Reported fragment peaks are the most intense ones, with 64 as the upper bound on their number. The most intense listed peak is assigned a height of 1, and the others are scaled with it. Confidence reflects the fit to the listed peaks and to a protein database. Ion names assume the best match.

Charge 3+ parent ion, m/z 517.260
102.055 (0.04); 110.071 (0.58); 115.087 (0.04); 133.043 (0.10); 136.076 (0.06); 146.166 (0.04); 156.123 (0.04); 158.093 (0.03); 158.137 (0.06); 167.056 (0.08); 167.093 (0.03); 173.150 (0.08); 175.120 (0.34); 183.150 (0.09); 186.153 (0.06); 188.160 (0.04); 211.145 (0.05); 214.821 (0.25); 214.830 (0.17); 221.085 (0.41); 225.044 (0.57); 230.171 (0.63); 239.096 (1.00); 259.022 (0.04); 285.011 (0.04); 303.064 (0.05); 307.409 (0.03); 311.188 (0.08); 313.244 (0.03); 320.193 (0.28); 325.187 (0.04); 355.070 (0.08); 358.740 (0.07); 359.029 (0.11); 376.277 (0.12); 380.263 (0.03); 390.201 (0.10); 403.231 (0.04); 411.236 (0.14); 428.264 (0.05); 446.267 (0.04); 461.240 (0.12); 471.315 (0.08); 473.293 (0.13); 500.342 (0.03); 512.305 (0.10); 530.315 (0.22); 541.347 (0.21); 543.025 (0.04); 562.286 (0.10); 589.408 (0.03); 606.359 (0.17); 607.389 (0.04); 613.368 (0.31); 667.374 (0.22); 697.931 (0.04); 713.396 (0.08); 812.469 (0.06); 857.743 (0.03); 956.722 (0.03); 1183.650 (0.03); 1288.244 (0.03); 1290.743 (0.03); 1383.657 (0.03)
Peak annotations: 133.043 immonium C(cam), 158.093 y1-NH3, 175.120 y1, 230.171 tag ion, 390.201 b1, 403.231 y3, 461.240 b2, 562.286 b3, 613.368 y5
Best hit: [+229.1629]-C[+57.0215]ATC[+57.0215]SQPILDR
ID confidence: 0.90
Formula: C60[13C]4H109N18[15N]O21S2
Calculated mass: 1548.7591 Da
Explained intensity: 21%
Bonds covered: 6 of 10
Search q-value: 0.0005
Source protein: Thyroid receptor-interacting protein 6 (TRIP6, Q15654)
Position in protein: 339-349
Precursor neutral mass: 1548.758 Da

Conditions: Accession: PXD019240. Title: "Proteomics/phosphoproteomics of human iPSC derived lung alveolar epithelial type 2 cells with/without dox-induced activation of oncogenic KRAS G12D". Organism(s): Homo sapiens. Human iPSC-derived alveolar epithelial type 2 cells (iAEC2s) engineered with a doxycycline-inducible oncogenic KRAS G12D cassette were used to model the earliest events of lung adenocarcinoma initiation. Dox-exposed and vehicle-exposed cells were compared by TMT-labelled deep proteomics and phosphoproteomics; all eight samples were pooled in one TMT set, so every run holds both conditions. Conditions of this sample: strain: iPSC line with NKX2-1 GFP and SFTPC tdTomato reporters; material: iPSC-derived alveolar epithelial type 2 cells; genotype: doxycycline-inducible KRAS G12D in AAVS1; extract: whole proteome; tmt mix: doxycycline vs vehicle. Digestion was done with trypsin. Mass spectrometer: Q Exactive HF-X. These are deconvoluted peaks, so an ion of higher charge, the precursor included, can appear at its 1+ m/z.